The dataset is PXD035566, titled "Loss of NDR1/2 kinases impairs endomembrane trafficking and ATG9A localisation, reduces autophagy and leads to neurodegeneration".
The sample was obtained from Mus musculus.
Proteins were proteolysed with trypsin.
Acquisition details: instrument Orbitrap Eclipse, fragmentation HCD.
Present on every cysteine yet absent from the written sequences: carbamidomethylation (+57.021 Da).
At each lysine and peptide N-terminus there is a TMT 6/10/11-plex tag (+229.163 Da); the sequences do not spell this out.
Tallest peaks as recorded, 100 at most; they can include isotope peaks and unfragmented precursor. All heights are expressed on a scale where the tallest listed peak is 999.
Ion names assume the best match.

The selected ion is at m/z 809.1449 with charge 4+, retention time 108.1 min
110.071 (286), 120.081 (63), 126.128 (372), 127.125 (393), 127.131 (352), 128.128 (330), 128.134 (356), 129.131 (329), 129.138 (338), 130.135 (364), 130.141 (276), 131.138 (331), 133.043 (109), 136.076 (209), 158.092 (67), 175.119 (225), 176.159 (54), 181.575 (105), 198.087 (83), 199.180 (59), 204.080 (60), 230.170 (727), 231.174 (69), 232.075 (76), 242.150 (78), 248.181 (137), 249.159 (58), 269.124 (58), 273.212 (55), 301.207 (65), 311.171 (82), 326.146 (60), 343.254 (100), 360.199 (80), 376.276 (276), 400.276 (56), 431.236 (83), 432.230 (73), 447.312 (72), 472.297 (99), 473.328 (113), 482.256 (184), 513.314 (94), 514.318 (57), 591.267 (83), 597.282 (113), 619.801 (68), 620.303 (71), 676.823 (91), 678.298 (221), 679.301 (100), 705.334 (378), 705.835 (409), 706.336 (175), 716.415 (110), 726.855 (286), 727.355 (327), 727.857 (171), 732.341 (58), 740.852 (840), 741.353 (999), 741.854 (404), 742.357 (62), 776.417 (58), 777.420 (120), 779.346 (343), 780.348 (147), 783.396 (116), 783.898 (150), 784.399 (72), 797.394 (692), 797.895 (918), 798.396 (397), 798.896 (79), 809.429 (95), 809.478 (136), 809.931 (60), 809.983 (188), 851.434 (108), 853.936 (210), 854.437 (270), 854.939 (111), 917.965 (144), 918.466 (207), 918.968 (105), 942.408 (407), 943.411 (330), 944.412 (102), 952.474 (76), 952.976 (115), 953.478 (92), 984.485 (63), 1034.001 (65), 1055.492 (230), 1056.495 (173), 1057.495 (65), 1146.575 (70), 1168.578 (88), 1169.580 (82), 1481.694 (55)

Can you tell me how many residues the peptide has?
Length: 26 residues.

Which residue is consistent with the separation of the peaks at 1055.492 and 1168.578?
The gap is 113.086, which matches leucine or isoleucine (L/I), residue mass 113.084.

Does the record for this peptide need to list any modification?
No.

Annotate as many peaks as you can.
imm. H = 110.07, tag reporter = 126.13, tag reporter = 127.13, tag reporter = 127.13, tag reporter = 128.13, tag reporter = 128.13, tag reporter = 129.13, tag reporter = 129.14, tag reporter = 130.14, tag reporter = 130.14, tag reporter = 131.14, imm. C(cam) = 133.04, imm. Y = 136.08, y1-NH3 = 158.09, y1 = 175.12, internal CA-CO = 204.08, tag ion = 230.17, tag ion+i = 231.17, internal CA = 232.08, internal LQ = 242.15, y3 = 360.20, y4 = 431.24, b2 = 482.26, y5 = 591.27, b3 = 597.28, b8^2 = 619.80, b8^2+i = 620.30, b9^2 = 676.82, y6 = 678.30, y6+i = 679.30, b10^2 = 705.33, b10^2+i = 705.84, b10^2+2i = 706.34, b11-NH3^2 = 732.34, b11^2 = 740.85, b11^2+i = 741.35, b11^2+2i = 741.85, b11^2+3i = 742.36, y7 = 779.35, y7+i = 780.35, b12^2 = 797.39, b12^2+i = 797.90, b12^2+2i = 798.40, b12^2+3i = 798.90, b13^2 = 853.94, b13^2+i = 854.44, b13^2+2i = 854.94, b14^2 = 917.97, b14^2+i = 918.47, b14^2+2i = 918.97, y8 = 942.41, y8+i = 943.41, y8+2i = 944.41, y9 = 1055.49, y9+i = 1056.50, y9+2i = 1057.50, b18^2 = 1146.58, y10 = 1168.58, y10+i = 1169.58

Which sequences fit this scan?
HDDRLNEENGALLQCALLYTSCAGQR
Match probability: 0.99
Alternatives: -

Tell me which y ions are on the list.
y1, y3, y4, y5, y6, y7, y8, y9 and y10.

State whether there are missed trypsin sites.
1 skipped, after R4.